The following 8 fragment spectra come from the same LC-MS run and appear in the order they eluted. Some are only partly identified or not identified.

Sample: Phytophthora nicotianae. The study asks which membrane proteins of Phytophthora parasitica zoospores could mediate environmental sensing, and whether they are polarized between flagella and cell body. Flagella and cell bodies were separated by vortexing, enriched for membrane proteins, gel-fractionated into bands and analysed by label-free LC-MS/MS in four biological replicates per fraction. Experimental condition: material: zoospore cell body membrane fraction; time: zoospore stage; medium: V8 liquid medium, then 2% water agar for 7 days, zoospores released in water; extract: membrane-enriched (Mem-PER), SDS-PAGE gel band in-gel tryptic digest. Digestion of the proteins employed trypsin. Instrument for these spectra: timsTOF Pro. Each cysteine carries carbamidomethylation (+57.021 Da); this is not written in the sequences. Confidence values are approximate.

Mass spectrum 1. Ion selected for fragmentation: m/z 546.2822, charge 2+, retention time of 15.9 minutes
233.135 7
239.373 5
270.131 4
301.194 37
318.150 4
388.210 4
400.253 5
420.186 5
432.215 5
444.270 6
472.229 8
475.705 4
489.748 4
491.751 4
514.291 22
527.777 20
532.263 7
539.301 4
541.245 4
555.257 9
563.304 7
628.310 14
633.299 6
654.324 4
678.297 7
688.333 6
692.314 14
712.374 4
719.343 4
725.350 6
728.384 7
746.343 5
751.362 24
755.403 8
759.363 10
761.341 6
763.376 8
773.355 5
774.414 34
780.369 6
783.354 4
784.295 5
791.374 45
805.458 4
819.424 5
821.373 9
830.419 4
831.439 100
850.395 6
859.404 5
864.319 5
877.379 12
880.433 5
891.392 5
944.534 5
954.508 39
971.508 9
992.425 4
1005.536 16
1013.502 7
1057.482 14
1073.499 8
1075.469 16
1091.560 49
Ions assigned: 400.253 y4 | 774.414 y7 +PNY | 831.439 y8 +G | 944.534 y9 +L | 318.150 b3 +M[Oxidation]LG | 692.314 b6 +PNY | 791.374 b7 +V | 628.310 b6-CH4SO | 773.355 b7-H2O | 233.135 a2 | 1091.560 precursor
Best match: M[Oxidation]LGPNYVPGK 65%; else none of these 35%
Neutral mass: 1090.550 Da

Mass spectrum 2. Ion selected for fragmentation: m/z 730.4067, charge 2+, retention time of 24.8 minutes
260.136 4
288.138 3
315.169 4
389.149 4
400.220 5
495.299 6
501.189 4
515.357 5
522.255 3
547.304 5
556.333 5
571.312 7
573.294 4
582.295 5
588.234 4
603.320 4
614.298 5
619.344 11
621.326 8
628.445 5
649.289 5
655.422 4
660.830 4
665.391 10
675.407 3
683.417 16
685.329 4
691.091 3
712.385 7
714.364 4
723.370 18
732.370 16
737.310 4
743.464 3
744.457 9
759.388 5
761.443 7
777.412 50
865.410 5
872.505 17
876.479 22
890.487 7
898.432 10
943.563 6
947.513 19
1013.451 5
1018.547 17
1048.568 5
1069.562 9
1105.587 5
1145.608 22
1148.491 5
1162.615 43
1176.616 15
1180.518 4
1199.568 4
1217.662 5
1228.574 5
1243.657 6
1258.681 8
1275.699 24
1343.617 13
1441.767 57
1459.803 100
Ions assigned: 619.344 y6 | 777.412 y8 +GT | 876.479 y9 +V | 947.513 y10 +A | 1048.568 y11 +T | 1105.587 y12 +G | 1162.615 y13 +G | 1275.699 y14 +L | 683.417 b8 | 573.294 y13-NH3^2 | 1258.681 y14-NH3 | 495.299 b6-H2O | 665.391 b8-H2O | 315.169 internal-VGTG
Best match: LALGGTAVGTGLNTSK 99%
Explained intensity: 32%; Bond coverage: 8 of 15; Neutral mass: 1458.799 Da; Order not fixed by the main ion series: L1-A2, G9-T10, G11-K16

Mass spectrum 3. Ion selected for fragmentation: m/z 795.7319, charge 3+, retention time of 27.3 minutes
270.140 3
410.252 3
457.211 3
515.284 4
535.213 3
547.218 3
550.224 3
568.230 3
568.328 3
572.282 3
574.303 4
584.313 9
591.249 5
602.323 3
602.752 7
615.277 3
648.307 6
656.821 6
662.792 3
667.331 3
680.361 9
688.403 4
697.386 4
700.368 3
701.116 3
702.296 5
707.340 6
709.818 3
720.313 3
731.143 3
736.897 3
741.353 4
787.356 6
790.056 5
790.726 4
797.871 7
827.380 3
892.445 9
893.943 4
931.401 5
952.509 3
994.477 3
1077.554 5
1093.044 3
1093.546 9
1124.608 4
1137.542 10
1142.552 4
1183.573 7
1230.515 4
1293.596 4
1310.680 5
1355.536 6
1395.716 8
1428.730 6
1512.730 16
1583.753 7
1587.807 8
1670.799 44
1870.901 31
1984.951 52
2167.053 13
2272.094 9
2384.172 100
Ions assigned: 952.509 y9 | 707.340 y13^2 | 1512.730 y14 +V | 1583.753 y15 +A | 1670.799 y16 +S | 892.445 y17^2 +I | 1870.901 y18 +S | 1984.951 y19 +N | 1093.044 y21^2 +SI | 2272.094 y22 +S | 515.284 b5 | 602.323 b6 +S | 827.380 y16-NH3^2 | 2167.053 y21-H2O | 270.140 b3-H2O | 584.313 b6-H2O | 697.386 b7-H2O | 790.056 precursor-NH3^3
Best match: ISSINSISAVCEATGANVHEVAR 90%
Explained intensity: 42%; Bond coverage: 10 of 22; Neutral mass: 2384.174 Da; Order not fixed by the main ion series: S3-I4, C11-T14, G15-R23

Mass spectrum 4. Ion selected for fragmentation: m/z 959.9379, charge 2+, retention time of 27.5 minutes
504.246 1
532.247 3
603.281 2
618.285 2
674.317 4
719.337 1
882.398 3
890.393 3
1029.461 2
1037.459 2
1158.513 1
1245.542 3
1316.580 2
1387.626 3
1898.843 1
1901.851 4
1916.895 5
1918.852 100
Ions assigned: 618.285 y6 | 719.337 y7 +T | 882.398 y8 +Y | 1029.461 y9 +F | 1158.513 y10 +E | 1245.542 y11 +S | 1316.580 y12 +A | 1387.626 y13 +A | 532.247 b5 | 603.281 b6 +A | 674.317 b7 +A | 890.393 b9 +SE | 1037.459 b10 +F | 1918.852 precursor
Best match: LGM[Oxidation]DVAASEFYTGAEDAR 90%
Explained intensity: 92%; Bond coverage: 8 of 17; Neutral mass: 1917.861 Da; Order not fixed by the main ion series: L1-V5, G13-R18

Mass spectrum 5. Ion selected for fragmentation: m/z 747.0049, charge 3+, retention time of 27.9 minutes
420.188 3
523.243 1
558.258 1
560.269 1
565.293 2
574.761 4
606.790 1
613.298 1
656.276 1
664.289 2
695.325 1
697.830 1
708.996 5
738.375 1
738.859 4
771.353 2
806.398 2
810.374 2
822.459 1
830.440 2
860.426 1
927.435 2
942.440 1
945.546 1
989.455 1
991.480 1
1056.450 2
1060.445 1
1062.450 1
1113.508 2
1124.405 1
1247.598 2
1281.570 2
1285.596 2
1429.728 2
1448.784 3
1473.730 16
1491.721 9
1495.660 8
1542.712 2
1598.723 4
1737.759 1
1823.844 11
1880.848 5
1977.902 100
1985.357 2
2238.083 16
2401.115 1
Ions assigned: 830.440 y8 | 1281.570 y12 | 771.353 y14^2 +PY | 1598.723 y15 +G | 1823.844 y17 +PQ | 1880.848 y18 +G | 1977.902 y19 +P | 989.455 y19^2 | 708.996 y20^3 +F
Best match: GGFPGPQGPYYCGAGAHSVFGR 90%
Explained intensity: 55%; Bond coverage: 8 of 21; Neutral mass: 2237.993 Da; Order not fixed by the main ion series: P6-Q7, P9-Y10, Y11-A14, G15-R22

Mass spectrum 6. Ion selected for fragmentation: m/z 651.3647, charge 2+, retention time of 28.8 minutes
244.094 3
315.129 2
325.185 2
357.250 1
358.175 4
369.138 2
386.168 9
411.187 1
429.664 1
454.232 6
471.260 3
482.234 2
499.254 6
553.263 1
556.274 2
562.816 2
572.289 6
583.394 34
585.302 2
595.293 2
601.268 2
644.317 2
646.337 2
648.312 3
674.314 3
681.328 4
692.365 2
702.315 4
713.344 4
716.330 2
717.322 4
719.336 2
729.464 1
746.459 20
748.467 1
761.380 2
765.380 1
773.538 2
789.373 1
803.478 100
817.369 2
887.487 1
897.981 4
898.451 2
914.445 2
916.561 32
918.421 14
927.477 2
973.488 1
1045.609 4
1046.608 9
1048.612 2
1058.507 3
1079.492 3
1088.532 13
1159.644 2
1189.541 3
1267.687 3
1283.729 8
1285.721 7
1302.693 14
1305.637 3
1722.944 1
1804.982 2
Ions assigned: 583.394 y5 | 746.459 y6 +Y | 803.478 y7 +G | 916.561 y8 +I | 1045.609 y9 +E | 1159.644 y10 +N | 386.168 b4 | 499.254 b5 +I | 556.274 b6 +G | 719.336 b7 +Y | 369.138 b4-NH3 | 702.315 b7-NH3 | 358.175 a4 | 471.260 a5 | 244.094 internal-NE | 315.129 internal-ANE
Best match: AANEIGYPVLVR 99%
Explained intensity: 59%; Bond coverage: 6 of 11; Neutral mass: 1300.715 Da; Order not fixed by the main ion series: P8-R12

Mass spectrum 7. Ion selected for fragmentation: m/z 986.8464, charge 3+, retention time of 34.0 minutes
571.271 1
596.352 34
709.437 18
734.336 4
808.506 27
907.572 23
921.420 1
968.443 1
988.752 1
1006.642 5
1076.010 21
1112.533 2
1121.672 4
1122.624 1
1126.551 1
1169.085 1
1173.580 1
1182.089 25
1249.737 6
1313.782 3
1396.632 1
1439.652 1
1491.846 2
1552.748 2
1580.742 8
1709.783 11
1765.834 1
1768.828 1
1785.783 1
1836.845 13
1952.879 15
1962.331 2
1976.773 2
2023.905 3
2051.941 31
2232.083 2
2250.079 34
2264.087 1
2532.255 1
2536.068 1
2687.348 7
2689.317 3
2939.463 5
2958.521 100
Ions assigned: 596.352 y6 | 709.437 y7 +I | 808.506 y8 +V | 907.572 y9 +V | 1006.642 y10 +V | 1121.672 y11 +D | 1249.737 y13 +GA | 1491.846 y15 +LE | 1396.632 b14 | 734.336 b15^2 +A | 1580.742 b16 +L | 1709.783 b17 +E | 1952.879 b20 +GAD | 2051.941 b21 +V | 1076.010 b22^2 +V | 2250.079 b23 +V | 1182.089 b24^2 +I | 2687.348 b28 | 2232.083 b23-H2O | 1173.580 b24-NH3^2 | 1552.748 a16 | 2958.521 precursor
Best match: AEVTGHVGMEQAGEALEGADVVVIPAGVPR 90%
Explained intensity: 89%; Bond coverage: 11 of 29; Neutral mass: 2957.517 Da; Order not fixed by the main ion series: A1-E14, G18-A19, P25-V28, P29-R30

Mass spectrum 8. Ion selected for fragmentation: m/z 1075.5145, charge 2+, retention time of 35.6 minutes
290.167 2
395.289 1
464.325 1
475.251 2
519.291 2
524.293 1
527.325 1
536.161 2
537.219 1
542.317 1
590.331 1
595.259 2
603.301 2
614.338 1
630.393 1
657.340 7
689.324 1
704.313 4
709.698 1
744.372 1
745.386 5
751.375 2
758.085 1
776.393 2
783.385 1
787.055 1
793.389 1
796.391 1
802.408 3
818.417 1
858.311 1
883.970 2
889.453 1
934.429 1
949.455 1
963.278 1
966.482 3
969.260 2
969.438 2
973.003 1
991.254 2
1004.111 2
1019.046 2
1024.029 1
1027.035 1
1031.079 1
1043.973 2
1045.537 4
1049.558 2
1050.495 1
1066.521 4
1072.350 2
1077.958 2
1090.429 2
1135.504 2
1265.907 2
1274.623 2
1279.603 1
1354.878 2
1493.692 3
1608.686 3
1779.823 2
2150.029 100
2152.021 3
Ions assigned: 519.291 y4 | 590.331 y5 +A | 1493.692 y12 | 1608.686 y13 +D | 969.438 y16^2 +SIE | 542.317 b5 | 657.340 b6 +D | 1066.521 precursor-H2O^2
Best match: IVSIEDPFDQDDWASWVK 60%; else none of these 40%
Neutral mass: 2149.014 Da